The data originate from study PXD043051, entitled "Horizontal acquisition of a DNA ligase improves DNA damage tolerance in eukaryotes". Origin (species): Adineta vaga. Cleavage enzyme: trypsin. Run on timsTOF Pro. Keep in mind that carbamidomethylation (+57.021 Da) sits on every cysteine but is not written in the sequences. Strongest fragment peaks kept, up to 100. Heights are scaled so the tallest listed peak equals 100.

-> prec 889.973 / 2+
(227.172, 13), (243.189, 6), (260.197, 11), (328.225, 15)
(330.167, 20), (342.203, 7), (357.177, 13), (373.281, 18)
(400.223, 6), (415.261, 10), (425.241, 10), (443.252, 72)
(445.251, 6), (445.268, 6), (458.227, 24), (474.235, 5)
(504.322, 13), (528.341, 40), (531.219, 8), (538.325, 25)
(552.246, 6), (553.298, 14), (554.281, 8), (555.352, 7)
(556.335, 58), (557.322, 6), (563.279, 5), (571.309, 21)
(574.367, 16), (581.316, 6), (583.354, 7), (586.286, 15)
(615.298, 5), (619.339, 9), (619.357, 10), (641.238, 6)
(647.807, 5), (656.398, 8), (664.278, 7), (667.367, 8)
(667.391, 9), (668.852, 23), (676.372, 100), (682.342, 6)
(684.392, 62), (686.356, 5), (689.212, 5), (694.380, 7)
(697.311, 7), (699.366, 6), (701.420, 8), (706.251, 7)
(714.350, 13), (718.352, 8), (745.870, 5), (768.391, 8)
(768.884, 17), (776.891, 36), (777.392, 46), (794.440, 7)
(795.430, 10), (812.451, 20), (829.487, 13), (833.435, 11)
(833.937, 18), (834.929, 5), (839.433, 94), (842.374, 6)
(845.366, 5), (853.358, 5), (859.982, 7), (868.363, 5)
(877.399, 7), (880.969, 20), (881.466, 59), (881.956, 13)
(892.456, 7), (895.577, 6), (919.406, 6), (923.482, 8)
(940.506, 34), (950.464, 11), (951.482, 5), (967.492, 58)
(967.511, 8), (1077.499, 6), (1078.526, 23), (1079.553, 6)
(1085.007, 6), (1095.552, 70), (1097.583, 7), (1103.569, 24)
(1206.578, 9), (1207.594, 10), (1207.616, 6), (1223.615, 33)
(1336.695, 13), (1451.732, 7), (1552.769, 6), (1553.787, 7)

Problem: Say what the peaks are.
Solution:
- y2 +IK, 260.197
- y3 +L, 373.281
- y4 +M, 504.322
- y5 +D, 619.357
- y6 +G, 676.372
- y7 +Y, 839.433
- y8 +Q, 967.492
- y9 +Q, 1095.552
- y10 +Q, 1223.615
- y11 +L, 1336.695
- y11 2+, 668.852
- y12 +D, 1451.732
- y13 +T, 1552.769
- y13 2+, 776.891
- y14 2+ +L, 833.435
- b2 +LL, 227.172
- b3 +T, 328.225
- b4 +D, 443.252
- b5 +L, 556.335
- b6 +Q, 684.392
- b7 +Q, 812.451
- b8 +Q, 940.506
- b9 +Y, 1103.569
- y8-NH3, 950.464
- y9-NH3, 1078.526
- y10-NH3, 1206.578
- b4-H2O, 425.241
- b5-H2O, 538.325
- b6-NH3, 667.367
- b7-H2O, 794.440
- b7-NH3, 795.430
- b8-NH3, 923.482
- a5, 528.341
- a6, 656.398
- parent-H2O 2+, 880.969
- parent-NH3 2+, 881.466
- internal LTD, 330.167
- internal DLQ, 357.177
- internal TDLQ, 458.227
- y13 2+ isotope, 777.392
- y14 2+ isotope, 833.937

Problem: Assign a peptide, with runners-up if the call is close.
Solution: LLTDLQQQYGDMLIK
Assignment confidence: firm
Other contenders: none close

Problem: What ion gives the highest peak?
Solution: The ion y6 gives the peak at m/z 676.372; it corresponds to the last 6 residues (GDMLIK), charge 1+.

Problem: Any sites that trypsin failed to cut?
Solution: None were missed.

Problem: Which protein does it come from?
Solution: K Homology domain-containing protein (EDS130_LOCUS2553, A0A813PVJ5, Adineta ricciae), residues 719 to 733; the same sequence is also encoded elsewhere (other genes: 9).